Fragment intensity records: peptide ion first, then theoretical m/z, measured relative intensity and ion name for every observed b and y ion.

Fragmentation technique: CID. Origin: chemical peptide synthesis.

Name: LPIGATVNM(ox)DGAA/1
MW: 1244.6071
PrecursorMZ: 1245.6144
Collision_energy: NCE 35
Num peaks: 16
452.287 40 b_5
480.176 30 y_5
553.334 80 b_6
594.219 220 y_6
652.403 270 b_7
693.287 70 y_7
766.446 200 b_8
794.335 160 y_8
865.372 70 y_9
913.481 130 b_9
922.393 390 y_10
1028.508 999 b_10
1035.478 180 y_11
1085.530 140 b_11
1132.530 190 y_12
1156.567 989 b_12

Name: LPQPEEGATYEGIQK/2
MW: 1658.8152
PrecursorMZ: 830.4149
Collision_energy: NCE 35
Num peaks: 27
275.171 20 y_2
339.203 60 b_3
388.255 10 y_3
445.277 120 y_4
565.298 30 b_5
574.320 70 y_5
612.791 10 y_11^2
661.317 130 y_12^2
694.341 80 b_6
725.346 80 y_13^2
737.383 130 y_6
751.362 20 b_7
773.873 380 y_14^2
822.399 110 b_8
838.430 120 y_7
909.468 60 y_8
923.447 20 b_9
966.489 260 y_9
1086.510 30 b_10
1095.532 100 y_10
1215.553 70 b_11
1224.574 40 y_11
1272.574 40 b_12
1321.627 999 y_12
1385.658 70 b_13
1449.686 60 y_13
1513.717 30 b_14

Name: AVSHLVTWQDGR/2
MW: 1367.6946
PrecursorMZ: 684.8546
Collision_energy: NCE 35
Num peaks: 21
232.140 200 y_2
304.182 20 b_6^2
347.167 50 y_3
395.204 130 b_4
475.226 140 y_4
508.288 569 b_5
556.286 260 y_9^2
599.802 799 y_10^2
607.356 509 b_6
649.336 80 y_11^2
661.305 290 y_5
708.404 120 b_7
762.353 839 y_6
861.421 999 y_7
894.483 80 b_8
974.505 509 y_8
1022.542 70 b_9
1111.564 30 y_9
1137.569 280 b_10
1194.590 10 b_11
1198.596 60 y_10

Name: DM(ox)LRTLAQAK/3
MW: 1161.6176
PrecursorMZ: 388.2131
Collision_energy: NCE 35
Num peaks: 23
147.113 43 y_1
173.608 54 y_3^2
209.126 32 y_4^2
218.150 32 y_2
263.070 193 b_2
265.668 43 y_5^2
266.631 140 b_4^2
316.192 64 y_6^2
317.155 129 b_5^2
346.208 75 y_3
373.697 236 b_6^2
394.243 150 y_7^2
409.215 32 b_7^2
417.246 655 y_4
450.785 999 y_8^2
473.245 86 b_8^2
508.763 32 b_9^2
524.303 161 y_9^2
530.330 107 y_5
532.255 97 b_4
631.377 64 y_6
633.302 64 b_5
746.387 11 b_6

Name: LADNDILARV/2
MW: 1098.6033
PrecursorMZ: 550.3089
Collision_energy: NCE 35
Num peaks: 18
185.128 110 b_2
274.187 260 y_2
300.155 70 b_3
345.224 490 y_3
414.198 60 b_4
458.309 959 y_4
491.769 999 b_9^2
493.767 100 y_9^2
529.225 220 b_5
571.393 400 y_5
642.309 220 b_6
686.420 190 y_6
755.393 140 b_7
800.462 170 y_7
826.430 160 b_8
915.489 649 y_8
982.532 30 b_9
986.527 90 y_9